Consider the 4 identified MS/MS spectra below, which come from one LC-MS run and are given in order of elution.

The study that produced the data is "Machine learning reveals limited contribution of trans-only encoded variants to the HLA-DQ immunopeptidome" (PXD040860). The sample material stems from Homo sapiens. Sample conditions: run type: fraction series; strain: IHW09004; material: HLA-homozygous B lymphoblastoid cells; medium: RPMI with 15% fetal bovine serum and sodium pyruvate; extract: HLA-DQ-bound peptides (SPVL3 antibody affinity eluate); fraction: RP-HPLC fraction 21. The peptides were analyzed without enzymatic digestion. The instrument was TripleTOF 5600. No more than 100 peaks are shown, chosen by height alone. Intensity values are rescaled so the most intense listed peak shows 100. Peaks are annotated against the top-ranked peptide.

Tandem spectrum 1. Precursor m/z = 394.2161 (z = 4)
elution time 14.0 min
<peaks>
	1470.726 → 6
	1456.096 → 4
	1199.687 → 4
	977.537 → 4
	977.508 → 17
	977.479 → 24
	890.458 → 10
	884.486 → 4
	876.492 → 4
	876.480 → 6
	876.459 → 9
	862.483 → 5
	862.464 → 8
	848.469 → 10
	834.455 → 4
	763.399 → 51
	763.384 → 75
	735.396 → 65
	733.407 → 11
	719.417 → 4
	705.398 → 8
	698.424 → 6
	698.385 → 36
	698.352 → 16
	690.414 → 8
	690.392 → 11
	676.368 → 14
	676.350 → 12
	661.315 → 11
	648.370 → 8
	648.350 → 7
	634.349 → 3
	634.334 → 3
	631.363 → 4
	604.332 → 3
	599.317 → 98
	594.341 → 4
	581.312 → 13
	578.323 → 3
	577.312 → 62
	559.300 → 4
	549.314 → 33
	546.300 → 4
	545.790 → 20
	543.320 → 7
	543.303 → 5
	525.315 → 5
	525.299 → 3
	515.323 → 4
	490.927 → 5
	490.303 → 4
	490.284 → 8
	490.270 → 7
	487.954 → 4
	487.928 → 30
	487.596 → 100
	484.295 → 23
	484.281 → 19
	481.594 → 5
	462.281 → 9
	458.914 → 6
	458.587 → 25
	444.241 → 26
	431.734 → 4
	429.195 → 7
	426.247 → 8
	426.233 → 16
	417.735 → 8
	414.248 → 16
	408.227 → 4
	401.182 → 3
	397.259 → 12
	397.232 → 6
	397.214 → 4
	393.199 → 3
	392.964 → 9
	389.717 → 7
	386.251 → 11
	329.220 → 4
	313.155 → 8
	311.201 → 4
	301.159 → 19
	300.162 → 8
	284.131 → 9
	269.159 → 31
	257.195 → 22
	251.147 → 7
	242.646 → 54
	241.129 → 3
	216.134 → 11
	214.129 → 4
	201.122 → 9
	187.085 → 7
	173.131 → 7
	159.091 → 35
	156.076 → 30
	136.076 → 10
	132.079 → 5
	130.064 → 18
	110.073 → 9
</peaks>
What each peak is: 156.076: y(1) +H | 269.159: y(2) +L | 397.259: y(3) +K | 484.281: y(4) +S | 242.646: y(4)++ | 599.317: y(5) +D | 300.162: y(5)++ | 698.385: y(6) +V | 458.587: y(11)+++ | 487.596: y(12)+++ +S | 201.122: b(2) +LS | 414.248: b(4) +GR | 690.392: b(6) +LY | 876.480: b(7) +W | 545.790: b(9)++ +VD | 581.312: y(5)-H2O | 397.214: b(4)-NH3 | 173.131: a(2) | 386.251: a(4) | 389.717: precursor-H2O++++ | 329.220: SKL internal | 401.182: WVD internal | 110.073: Imm-H | 136.076: Imm-Y | 159.091: Imm-W | 487.928: y(12)+++ iso1
Putative peptide: LSGRLYWVDSKLH (prob. 0.98)

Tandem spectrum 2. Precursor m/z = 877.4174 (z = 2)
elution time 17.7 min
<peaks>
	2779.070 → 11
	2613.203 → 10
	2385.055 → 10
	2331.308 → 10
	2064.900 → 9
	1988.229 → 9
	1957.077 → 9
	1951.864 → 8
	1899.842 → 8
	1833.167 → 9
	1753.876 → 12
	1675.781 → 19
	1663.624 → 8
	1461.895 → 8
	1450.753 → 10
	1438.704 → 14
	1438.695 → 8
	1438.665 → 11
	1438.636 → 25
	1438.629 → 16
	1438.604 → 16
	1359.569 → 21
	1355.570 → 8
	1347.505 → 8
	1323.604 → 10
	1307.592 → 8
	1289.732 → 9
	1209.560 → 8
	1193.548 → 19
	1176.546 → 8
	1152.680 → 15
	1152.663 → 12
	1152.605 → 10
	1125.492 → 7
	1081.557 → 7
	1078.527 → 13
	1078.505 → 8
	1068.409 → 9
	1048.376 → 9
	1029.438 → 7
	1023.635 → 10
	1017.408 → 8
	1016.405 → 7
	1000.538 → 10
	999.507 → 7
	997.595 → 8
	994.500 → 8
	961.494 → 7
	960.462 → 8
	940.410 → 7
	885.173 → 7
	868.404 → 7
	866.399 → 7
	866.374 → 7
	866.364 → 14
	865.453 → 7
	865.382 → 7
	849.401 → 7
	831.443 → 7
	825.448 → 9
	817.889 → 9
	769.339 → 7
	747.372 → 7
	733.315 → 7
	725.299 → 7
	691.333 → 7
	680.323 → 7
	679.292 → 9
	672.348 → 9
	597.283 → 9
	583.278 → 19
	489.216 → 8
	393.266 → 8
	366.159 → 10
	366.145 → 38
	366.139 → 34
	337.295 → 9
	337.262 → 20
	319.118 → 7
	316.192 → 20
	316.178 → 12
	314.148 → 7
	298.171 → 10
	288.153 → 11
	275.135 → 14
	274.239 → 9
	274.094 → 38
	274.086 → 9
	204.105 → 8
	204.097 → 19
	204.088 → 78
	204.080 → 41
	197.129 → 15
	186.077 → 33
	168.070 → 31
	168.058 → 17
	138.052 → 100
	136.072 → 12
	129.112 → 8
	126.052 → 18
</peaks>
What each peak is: 316.192: y(3) +PVT | 866.374: b(6) | 1078.527: b(8) +IV | 1193.548: b(9) +D | 597.283: b(9)++ | 1307.592: b(10) +N | 1438.629: b(11) +M | 817.889: b(13)++ +PV | 298.171: y(3)-H2O | 1176.546: b(9)-NH3 | 868.404: precursor-H2O++
Putative peptide: NYQHHWIVDNMPVT (prob. 0.90)

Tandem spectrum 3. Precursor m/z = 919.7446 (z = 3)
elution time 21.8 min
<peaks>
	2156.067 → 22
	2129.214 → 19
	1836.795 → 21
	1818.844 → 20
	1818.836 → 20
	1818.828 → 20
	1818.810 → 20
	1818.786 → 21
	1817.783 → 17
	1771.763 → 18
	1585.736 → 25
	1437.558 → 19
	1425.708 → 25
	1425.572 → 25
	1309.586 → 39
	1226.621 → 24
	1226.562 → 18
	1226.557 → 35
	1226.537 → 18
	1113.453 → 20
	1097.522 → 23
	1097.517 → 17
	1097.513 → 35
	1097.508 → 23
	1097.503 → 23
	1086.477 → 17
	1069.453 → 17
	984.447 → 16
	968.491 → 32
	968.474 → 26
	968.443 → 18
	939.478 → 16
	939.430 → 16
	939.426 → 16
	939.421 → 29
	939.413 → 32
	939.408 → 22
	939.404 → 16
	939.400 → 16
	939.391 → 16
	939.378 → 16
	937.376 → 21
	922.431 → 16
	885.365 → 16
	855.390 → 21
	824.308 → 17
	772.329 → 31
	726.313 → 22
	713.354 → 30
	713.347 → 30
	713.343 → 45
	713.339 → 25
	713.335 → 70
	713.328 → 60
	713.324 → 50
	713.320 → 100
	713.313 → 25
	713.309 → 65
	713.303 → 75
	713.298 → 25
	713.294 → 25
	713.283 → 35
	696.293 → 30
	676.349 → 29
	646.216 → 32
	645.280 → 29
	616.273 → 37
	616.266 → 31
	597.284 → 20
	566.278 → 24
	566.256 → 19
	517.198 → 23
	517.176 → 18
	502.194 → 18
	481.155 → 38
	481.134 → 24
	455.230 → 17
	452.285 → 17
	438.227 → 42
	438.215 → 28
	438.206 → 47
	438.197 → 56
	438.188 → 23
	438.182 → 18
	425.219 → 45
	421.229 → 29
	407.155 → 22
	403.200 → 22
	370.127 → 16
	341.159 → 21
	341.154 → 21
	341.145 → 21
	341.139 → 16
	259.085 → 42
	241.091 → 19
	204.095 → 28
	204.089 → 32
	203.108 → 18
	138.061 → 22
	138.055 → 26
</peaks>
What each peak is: 616.266: y(5) | 713.309: y(6) +P | 939.404: y(8) +PE | 1086.477: y(9) +F | 452.285: b(4) | 968.443: b(8) | 1097.503: b(9) +E | 1226.537: b(10) +E | 1818.786: b(15) | 696.293: y(6)-NH3 | 1069.453: y(9)-NH3 | 1309.586: b(11)-H2O
Putative peptide: IPIQEEEEEETETNFPEPPQDQE (prob. 0.90)

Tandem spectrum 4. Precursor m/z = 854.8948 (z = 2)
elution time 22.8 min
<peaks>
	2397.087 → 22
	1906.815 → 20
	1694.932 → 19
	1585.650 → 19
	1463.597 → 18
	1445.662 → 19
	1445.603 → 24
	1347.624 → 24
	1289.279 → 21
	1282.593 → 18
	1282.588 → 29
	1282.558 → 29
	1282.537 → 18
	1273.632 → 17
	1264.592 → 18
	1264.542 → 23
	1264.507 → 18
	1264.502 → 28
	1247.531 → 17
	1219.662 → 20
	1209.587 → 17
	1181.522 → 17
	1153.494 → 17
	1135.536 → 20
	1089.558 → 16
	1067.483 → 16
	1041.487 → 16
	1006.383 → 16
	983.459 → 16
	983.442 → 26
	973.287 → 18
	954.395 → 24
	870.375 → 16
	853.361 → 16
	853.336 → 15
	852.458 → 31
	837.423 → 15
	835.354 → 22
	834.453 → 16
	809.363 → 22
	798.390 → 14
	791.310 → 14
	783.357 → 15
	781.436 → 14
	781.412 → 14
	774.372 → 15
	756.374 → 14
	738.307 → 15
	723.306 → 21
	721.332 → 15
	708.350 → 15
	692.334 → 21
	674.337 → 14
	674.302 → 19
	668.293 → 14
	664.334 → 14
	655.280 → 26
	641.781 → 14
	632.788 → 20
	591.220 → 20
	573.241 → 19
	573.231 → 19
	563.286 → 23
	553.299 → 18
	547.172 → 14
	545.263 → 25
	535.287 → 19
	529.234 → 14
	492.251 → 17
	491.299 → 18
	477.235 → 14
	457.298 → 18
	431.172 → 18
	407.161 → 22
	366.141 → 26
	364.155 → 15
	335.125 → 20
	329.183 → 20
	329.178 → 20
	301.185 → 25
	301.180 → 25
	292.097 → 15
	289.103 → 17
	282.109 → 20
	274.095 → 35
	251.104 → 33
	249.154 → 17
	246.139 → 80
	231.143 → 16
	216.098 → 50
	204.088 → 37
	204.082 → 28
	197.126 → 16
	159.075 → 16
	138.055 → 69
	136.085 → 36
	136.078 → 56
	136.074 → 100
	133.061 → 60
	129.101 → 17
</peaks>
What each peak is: 133.061: y(1) +N | 159.075: b(2) +TG | 216.098: b(3) +G | 329.183: b(4) +I | 492.251: b(5) +Y | 563.286: b(6) +A | 692.334: b(7) +E | 983.442: b(9) +YQ | 545.263: b(6)-H2O | 674.302: b(7)-H2O | 1181.522: b(11)-H2O | 1282.558: b(12)-H2O | 1445.603: b(13)-H2O | 301.185: a(4) | 535.287: a(6) | 664.334: a(7) | 136.074: Imm-Y
Putative peptide: TGGIYAEYQDTTYIN (prob. 0.99)